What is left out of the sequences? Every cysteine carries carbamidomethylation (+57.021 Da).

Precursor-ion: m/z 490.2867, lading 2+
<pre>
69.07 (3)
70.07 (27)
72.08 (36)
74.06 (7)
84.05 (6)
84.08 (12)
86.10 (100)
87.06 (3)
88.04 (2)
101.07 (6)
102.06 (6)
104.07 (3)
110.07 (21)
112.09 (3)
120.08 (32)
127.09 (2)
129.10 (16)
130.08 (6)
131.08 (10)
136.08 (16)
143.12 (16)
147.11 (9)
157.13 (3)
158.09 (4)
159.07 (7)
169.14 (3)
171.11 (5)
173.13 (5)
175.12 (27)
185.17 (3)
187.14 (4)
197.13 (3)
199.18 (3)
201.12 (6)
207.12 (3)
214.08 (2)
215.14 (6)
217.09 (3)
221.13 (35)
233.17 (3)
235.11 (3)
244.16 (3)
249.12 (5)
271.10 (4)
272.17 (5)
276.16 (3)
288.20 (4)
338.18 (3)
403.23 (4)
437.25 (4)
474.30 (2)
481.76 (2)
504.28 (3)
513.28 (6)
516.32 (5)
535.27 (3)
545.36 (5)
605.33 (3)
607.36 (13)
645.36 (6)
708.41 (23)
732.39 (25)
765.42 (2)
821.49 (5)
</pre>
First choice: SAITGLVYR
Assignment confidence: firm
Other candidates: nothing close
Elemental formula: C44H74N12O13
Bonds covered: 6 of 8
Source protein: ATP-binding cassette sub-family C member 6 (ABCC6, O95255)
Position in protein: 383-391
Taxon: Homo sapiens
Ion assignments:
72.08: imm. V
74.06: imm. T
86.10: imm. L/I
131.08: a2
136.08: imm. Y
143.12: int GL-28
158.09: y1-17
159.07: b2
171.11: int GL
175.12: y1
187.14: int IT-28
197.13: int IT-18
215.14: int IT
244.16: a3
338.18: y2
437.25: y3
607.36: y5
708.41: y6
821.49: y7

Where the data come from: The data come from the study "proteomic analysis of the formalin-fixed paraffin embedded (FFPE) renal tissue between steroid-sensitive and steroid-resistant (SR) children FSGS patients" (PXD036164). The sample originates from Homo sapiens. Sample conditions: material: kidney biopsy, formalin-fixed paraffin-embedded; clinical group: focal segmental glomerulosclerosis (children). Digestion: trypsin. Recorded with HCD fragmentation (instrument: Q Exactive HF).